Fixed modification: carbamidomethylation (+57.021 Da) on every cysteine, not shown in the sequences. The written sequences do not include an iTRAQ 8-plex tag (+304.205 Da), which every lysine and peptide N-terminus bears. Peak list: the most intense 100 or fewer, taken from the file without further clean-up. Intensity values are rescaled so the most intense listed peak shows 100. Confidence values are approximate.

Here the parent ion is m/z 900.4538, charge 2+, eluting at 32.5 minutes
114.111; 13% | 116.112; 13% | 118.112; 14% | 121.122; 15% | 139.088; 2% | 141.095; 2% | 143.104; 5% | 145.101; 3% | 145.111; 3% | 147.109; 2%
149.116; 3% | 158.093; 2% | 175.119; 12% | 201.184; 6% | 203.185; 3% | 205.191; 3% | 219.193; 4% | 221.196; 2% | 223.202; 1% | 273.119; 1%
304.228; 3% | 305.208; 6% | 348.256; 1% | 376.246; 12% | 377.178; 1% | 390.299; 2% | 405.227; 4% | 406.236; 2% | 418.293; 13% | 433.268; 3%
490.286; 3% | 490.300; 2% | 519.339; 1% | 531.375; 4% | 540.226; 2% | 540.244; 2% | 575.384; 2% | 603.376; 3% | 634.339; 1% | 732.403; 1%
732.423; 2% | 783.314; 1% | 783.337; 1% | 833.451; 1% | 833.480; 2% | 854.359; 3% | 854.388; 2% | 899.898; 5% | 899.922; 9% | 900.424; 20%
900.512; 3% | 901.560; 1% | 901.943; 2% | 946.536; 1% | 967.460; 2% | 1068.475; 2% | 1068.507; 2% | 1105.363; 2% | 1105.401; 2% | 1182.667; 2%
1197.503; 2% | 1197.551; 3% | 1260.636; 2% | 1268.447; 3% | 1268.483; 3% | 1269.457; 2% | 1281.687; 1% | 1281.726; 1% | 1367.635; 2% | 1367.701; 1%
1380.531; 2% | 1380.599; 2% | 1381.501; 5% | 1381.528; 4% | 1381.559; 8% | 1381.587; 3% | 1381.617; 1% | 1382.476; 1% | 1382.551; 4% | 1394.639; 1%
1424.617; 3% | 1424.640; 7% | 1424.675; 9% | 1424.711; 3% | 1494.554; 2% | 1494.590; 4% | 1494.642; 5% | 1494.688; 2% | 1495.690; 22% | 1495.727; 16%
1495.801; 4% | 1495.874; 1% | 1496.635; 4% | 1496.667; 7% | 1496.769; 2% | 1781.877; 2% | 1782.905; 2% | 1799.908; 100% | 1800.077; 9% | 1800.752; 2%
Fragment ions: 175.12 is y1 +R, 377.18 is y3 +SD, 540.24 is y4 +Y, 783.34 is y6 +NE, 854.36 is y7 +A, 967.46 is y8 +I, 1068.51 is y9 +T, 1197.55 is y10 +E, 1367.64 is y12 +GI, 1424.68 is y13 +G, 376.25 is b1 +A, 433.27 is b2 +G, 490.29 is b3 +G, 603.38 is b4 +I, 732.42 is b5 +E, 833.48 is b6 +T, 946.54 is b7 +I, 158.09 is y1-NH3, 273.12 is y2-NH3, 348.26 is a1, 575.38 is a4, 1799.91 is p, 114.11 is reporter, 116.11 is reporter, 118.11 is reporter, 121.12 is reporter
Peptide candidates:
  AGGIETIANEYSDR - near certain, 99%
Modifications: only the fixed ones
Formula: C69[13C]7H122N21[15N]O28
Theoretical neutral mass: 1798.9004 Da
Precursor mass error: -4.1 ppm
Share of listed intensity explained: 45%
Bonds covered: 11 of 13
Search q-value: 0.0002
Neutral mass: 1798.893 Da

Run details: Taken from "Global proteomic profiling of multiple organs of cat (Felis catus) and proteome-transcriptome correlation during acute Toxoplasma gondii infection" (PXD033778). Organism: Felis catus. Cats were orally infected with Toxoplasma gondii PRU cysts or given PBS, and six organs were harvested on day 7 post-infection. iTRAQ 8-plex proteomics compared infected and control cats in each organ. Conditions of this sample: time: 7 days post-infection. Protease used: trypsin. Source instrument: TripleTOF 5600.